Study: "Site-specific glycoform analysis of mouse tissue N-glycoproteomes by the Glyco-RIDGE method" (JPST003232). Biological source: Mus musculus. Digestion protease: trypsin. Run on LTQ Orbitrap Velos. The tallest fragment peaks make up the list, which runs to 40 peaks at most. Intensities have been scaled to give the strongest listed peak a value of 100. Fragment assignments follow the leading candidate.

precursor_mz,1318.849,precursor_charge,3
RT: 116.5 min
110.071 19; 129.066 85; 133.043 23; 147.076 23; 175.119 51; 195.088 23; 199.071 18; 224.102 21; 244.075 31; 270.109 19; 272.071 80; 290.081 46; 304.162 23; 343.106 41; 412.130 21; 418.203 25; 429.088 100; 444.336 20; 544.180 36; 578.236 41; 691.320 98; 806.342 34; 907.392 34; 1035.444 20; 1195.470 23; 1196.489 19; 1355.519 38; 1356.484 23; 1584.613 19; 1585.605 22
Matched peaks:
175.119 y1 +R
304.162 y2 +E
418.203 y3 +N
578.236 y4 +C[+57.0215]
691.320 y5 +L
806.342 y6 +D
907.392 y7 +T
1035.444 y8 +Q
1195.470 y9 +C[+57.0215]
1355.519 y10 +C[+57.0215]
1584.613 y12 +TQ
290.081 b2 +EC[+57.0215]
272.071 b2-H2O
343.106 b3-H2O
544.180 b5-H2O
195.088 internal GH
110.071 imm. H
133.043 imm. C(cam)
1585.605 y12 iso1
Sequence: EC[+57.0215]ANSC[+57.0215]TSDYSQQGHVSSGSEVTQC[+57.0215]C[+57.0215]QTDLC[+57.0215]NER
Certainty: high, 90%
Modified residues: carbamidomethylation on C2, carbamidomethylation on C6, carbamidomethylation on C25, carbamidomethylation on C26 and carbamidomethylation on C31 | Formula: C150H236N50O66S5 | Theoretical neutral mass: 3953.5251 Da | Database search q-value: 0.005 | Protein match: Lymphocyte antigen 6D (Ly6d, P35459) | Taxon: Mus musculus | Observed mass: 3953.525 Da | Stretches of unproven order: E1-C2, A3-V22, T23-Q24